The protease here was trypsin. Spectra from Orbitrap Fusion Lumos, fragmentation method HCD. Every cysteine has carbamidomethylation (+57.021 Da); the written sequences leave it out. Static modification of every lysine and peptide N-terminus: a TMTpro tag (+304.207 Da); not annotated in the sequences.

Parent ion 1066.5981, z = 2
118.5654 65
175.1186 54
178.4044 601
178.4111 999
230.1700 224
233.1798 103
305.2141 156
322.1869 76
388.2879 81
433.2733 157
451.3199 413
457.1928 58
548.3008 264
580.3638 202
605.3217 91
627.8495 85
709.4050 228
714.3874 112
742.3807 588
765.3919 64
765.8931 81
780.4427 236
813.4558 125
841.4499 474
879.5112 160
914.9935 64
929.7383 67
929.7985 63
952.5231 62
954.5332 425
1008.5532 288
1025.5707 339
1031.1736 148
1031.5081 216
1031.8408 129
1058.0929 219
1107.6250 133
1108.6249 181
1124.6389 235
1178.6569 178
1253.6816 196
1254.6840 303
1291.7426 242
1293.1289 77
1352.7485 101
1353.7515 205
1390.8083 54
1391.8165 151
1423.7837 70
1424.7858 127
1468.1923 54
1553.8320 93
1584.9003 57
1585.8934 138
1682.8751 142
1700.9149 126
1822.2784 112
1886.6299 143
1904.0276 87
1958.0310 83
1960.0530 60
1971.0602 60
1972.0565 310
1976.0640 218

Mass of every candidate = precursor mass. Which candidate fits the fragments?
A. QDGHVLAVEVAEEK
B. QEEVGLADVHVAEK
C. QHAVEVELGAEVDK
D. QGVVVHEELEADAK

A fits best.

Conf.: confident
Matched peaks:
305.2141,cleaved tag
433.2733,b1
451.3199,y1
548.3008,b2
580.3638,y2
605.3217,b3
709.4050,y3
714.3874,a4
742.3807,b4
780.4427,y4
813.4558,a5
841.4499,b5
879.5112,y5
954.5332,b6
1008.5532,y6
1025.5707,b7
1058.0929,precursor-NH3++
1107.6250,y7
1108.6249,y7 iso1
1124.6389,b8
1178.6569,y8
1253.6816,b9
1291.7426,y9
1352.7485,b10
1390.8083,y10
1423.7837,b11
1584.9003,y12